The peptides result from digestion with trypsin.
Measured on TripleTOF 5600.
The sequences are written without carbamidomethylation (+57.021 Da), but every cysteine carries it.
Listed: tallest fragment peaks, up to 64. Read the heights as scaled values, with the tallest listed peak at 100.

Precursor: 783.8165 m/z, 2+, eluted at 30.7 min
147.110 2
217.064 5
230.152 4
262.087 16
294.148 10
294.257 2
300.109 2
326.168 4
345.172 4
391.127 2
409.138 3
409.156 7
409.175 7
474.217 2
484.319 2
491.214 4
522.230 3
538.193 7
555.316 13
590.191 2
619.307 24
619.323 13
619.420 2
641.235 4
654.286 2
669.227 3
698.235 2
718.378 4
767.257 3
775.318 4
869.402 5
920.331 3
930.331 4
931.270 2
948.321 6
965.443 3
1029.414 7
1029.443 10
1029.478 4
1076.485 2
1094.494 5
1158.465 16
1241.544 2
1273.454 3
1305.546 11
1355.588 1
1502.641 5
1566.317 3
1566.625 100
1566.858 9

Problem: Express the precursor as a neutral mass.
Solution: 1565.618 Da, where the mass equals 2 times (m/z − 1.00728).

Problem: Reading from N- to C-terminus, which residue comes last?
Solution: Lysine, written K.

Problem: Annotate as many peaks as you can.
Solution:
y2 +M[+15.9949]K: 294.148
y3 +D: 409.175
y5 +PL: 619.307
y7 +SY: 869.402
y8 +C: 1029.443
y10 +FE: 1305.546
b2 +M[+15.9949]N: 262.087
b3 +F: 409.156
b4 +E: 538.193
b5 +C: 698.235
b7 +SY: 948.321
b9 +PL: 1158.465
y2-64: 230.152
y5-64: 555.316
y6-64: 718.378
y8-64: 965.443
y10-64: 1241.544
y11-64: 1355.588
b6-18: 767.257
a7: 920.331
precursor-17(2+): 775.318
precursor: 1566.625

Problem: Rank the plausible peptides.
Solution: M[+15.9949]NFECSYPLDM[+15.9949]K
Confidence: confident

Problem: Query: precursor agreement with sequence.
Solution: Computed m/z 783.8173, giving -1.0 ppm error.

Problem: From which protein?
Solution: Uromodulin (Umod, Q91X17), residues 422 to 433.

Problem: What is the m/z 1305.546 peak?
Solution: It is y10 at m/z 1305.546: the last 10 residues (FECSYPLDMK), charge 1+.